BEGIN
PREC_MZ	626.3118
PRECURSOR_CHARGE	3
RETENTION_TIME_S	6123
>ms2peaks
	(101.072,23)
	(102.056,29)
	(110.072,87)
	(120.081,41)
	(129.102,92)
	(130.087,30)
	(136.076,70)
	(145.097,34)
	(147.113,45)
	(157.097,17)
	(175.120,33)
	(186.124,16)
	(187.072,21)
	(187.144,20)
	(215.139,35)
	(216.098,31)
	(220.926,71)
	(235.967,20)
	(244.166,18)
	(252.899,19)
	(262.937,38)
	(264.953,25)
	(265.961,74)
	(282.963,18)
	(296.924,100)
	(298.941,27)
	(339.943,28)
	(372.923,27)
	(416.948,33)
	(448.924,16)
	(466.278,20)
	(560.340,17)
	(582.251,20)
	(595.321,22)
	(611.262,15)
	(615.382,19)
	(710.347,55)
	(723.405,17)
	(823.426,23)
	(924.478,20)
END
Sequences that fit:
  GELHC(pam)IGATTLDEYRK, probability 70%
Neutral mass: 1875.914 Da
Identified fragments:
102.056  immonium E
110.072  immonium H
129.102  y1-H2O
130.087  y1-NH3
136.076  immonium Y
147.113  y1
187.072  b2
466.278  y3
595.321  y4
611.262  b5
710.347  y5
823.426  y6
924.478  y7

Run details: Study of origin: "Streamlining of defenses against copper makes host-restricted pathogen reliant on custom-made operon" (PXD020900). The sample was taken from Bordetella bronchiseptica. Conditions of this sample: material: cells; medium: Stainer-Scholte medium. Protease for the digest: trypsin. Measurements were performed with Q Exactive as the instrument.